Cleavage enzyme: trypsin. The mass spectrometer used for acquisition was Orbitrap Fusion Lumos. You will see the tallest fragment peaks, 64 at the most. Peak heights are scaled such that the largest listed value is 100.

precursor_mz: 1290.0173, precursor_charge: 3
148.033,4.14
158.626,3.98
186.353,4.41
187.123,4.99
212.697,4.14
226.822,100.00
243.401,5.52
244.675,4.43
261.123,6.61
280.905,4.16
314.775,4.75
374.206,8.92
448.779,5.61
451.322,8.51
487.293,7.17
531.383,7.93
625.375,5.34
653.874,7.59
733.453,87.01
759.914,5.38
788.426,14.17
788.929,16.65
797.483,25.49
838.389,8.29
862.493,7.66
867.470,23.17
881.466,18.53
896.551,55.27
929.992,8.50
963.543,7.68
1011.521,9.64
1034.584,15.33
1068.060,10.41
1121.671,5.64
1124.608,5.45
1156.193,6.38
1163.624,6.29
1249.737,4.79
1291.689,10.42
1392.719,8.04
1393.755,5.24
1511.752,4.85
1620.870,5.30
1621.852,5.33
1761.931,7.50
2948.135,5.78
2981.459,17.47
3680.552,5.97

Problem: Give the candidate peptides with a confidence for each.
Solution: [TMTpro]-LIHEVPQQGPDGWPYLLVETGAEATEPANK[TMTpro]
How sure: 99%

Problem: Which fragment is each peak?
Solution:
261.123: int PY
374.206: int PYL
448.779: b5^2
451.322: y1
487.293: int PYLL
531.383: b2
625.375: b8^2
653.874: b9^2
733.453: y4
759.914: b11^2
788.426: b12^2
788.929: b12^2 iso1
797.483: b4
862.493: y5
867.470: y14^2
881.466: b13^2
896.551: b5
929.992: b14^2
963.543: y6
1011.521: b15^2
1034.584: y7
1068.060: b16^2
1121.671: b7
1124.608: b17^2
1163.624: y8
1249.737: b8
1291.689: y10
1392.719: y11
1620.870: y13
1761.931: b13

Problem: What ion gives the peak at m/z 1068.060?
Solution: m/z 1068.060: b16^2, the first 16 residues (LIHEVPQQGPDGWPYL), charge 2+.

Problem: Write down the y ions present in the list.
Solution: y1, y4, y5, y6, y7, y8, y10, y11, y13 and y14.

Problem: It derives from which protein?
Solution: Uncharacterized protein (Bd3740, Q6MH23), residues 57 to 86.